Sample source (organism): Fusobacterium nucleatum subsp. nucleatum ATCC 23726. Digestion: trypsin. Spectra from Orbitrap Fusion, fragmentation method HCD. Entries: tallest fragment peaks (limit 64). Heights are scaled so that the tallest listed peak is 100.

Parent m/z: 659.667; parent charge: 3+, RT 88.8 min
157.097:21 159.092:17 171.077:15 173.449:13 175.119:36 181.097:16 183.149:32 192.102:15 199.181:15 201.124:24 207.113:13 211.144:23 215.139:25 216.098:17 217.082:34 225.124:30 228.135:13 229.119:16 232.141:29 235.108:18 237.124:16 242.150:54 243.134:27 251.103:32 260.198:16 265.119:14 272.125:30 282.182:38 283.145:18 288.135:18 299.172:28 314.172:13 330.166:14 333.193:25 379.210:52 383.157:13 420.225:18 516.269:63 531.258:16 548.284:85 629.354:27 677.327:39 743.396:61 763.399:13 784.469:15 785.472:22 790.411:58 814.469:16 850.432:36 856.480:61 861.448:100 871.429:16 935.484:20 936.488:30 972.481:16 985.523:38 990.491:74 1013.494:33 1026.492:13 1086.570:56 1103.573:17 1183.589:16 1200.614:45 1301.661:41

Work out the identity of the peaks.
  175.119 y1
  232.141 y2
  379.210 y3
  516.269 y4
  629.354 y5
  743.396 y6
  856.480 y7
  985.523 y8
  1086.570 y9
  1200.614 y10
  1301.661 y11
  242.150 b2
  299.172 b3
  1183.589 y10-17
  225.124 b2-17
  272.125 internal GVD

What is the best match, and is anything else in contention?
LQGVDYTNTELNLHFGR
Reliability: very high, 99%

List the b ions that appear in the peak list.
b2 and b3.